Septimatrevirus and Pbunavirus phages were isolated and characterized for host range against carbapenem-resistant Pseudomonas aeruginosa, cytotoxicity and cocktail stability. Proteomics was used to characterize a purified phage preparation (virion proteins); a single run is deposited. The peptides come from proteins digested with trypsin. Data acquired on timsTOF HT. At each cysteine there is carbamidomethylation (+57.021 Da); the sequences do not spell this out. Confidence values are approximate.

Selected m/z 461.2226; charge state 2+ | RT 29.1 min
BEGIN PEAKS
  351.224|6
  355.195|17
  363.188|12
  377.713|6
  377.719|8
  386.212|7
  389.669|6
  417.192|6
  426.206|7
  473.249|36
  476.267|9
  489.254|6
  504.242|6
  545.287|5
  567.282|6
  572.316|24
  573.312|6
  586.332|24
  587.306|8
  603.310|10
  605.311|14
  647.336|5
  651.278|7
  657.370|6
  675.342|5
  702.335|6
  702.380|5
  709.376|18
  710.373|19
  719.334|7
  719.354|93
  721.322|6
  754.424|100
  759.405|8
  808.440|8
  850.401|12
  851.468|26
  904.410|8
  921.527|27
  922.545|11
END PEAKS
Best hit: AMNELSEK - near certain
Theoretical neutral mass: 920.4273 Da
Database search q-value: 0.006
Explained peaks: {"363.188": "y3", "417.192": "y7-NH3^2", "476.267": "y4", "587.306": "y5-H2O", "605.311": "y5", "702.335": "y6-NH3", "719.354": "y6", "850.401": "y7"}